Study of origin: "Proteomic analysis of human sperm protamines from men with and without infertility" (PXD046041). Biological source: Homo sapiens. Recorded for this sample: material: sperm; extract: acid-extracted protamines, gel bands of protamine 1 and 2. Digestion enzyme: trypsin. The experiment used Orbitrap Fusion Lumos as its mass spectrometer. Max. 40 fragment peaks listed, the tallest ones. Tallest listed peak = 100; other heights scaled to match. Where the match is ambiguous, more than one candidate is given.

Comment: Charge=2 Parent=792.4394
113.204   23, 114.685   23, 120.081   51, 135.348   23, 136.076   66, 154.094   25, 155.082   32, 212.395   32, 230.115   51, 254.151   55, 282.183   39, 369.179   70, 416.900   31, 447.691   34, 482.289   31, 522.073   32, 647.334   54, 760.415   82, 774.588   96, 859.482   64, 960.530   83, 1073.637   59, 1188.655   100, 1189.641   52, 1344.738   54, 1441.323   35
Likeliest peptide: AAPGVDLTVLLNNMR (90%)
Molecular formula: C68H118N20O21S
Monoisotopic mass: 1582.8501 Da
Mass error: +8.9 ppm
Observed mass: 1582.864 Da
Residues the ladder does not order: A1-P3, G4-V5, D6-L7, L11-R15
Annotated peaks:
- y10, 1188.66
- y8, 960.53
- y6, 760.42
- internal PGVD, 369.18
- y7, 859.48
- internal PGV, 254.15
- y5, 647.33
- y12, 1344.74